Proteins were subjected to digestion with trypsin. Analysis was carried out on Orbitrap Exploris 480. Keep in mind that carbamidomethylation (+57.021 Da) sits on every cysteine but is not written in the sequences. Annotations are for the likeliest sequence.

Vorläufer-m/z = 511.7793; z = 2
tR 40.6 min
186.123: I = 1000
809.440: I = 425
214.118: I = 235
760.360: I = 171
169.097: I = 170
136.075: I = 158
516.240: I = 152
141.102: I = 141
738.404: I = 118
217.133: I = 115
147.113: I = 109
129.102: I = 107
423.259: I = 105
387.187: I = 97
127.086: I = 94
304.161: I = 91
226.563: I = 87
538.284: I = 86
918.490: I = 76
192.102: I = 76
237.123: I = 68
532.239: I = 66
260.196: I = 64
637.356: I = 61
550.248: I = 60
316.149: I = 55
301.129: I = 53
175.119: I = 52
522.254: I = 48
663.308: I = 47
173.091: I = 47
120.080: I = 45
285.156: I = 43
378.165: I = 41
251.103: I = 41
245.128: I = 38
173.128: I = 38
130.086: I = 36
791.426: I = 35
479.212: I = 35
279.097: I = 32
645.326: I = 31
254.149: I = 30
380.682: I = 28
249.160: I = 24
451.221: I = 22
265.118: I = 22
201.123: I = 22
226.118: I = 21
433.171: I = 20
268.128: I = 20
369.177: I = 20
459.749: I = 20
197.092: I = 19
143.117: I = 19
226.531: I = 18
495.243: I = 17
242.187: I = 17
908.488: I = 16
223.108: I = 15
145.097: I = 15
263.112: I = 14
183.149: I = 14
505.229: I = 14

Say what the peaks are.
y1+ +K	147.113
y2+ +I	260.196
y3+ +Y	423.259
y4+ +D	538.284
y5+ +V	637.356
y6+ +T	738.404
y7+ +A	809.440
b2+ +NV	214.118
b3+ +A	285.156
y1-H2O+	129.102
y1-NH3+	130.086
y2-H2O+	242.187
y7-H2O+	791.426
b2-NH3+	197.092
b3-NH3+	268.128
b4-NH3+	369.177
a2+	186.123
int(AT-CO)	145.097
int(AT)	173.091
int(TV-CO)	173.128
int(TV)	201.123
int(DY-CO)	251.103
int(DY)	279.097
int(TVD)	316.149
int(VDY)	378.165
int(ATVD)	387.187
int(TVDY)	479.212
imm Y	136.075

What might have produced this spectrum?
NVATVDYIK
Confidence in the match: almost certain, 99%